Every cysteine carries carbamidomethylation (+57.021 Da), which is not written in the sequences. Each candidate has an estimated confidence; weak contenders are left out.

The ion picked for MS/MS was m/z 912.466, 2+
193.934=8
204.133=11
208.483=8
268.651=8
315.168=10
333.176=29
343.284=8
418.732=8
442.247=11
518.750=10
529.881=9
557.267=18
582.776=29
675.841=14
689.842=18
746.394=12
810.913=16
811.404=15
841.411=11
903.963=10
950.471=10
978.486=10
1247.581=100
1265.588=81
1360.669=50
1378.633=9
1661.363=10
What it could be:
  GRIDDVANHGETLIEGK (confidence 99%)
Modifications: none; Calculated monoisotopic mass: 1822.9173 Da; Matched intensity: 78%; Bonds covered: 9 of 16; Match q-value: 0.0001; Order not fixed by the main ion series: G1-D4, V6-N8, G10-E11, G16-K17
Peak assignments: 204.133 -> y2 +GK, 333.176 -> y3 +E, 442.247 -> b4, 557.267 -> b5 +D, 841.411 -> b8 +VAN, 978.486 -> b9 +H, 582.776 -> b11(2+) +GE, 1265.588 -> b12 +T, 689.842 -> b13(2+) +L, 746.394 -> b14(2+) +I, 810.913 -> b15(2+) +E, 315.168 -> y3-H2O, 1247.581 -> b12-H2O, 1360.669 -> b13-H2O, 903.963 -> prec-NH3(2+)

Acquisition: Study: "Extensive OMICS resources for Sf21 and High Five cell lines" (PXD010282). Species listed for the study: Spodoptera frugiperda and Trichoplusia ni. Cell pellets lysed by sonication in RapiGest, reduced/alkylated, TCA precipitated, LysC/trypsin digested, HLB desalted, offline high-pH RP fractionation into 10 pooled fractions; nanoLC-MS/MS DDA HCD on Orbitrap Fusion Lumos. The sample: strain: High Five; material: cells; extract: tryptic peptides, high pH reversed-phase prefractionated; method: MaxQuant Andromeda peak list, HCD FTMS. Digestion enzyme: trypsin. These are deconvoluted peaks, so an ion of higher charge, the precursor included, can appear at its 1+ m/z.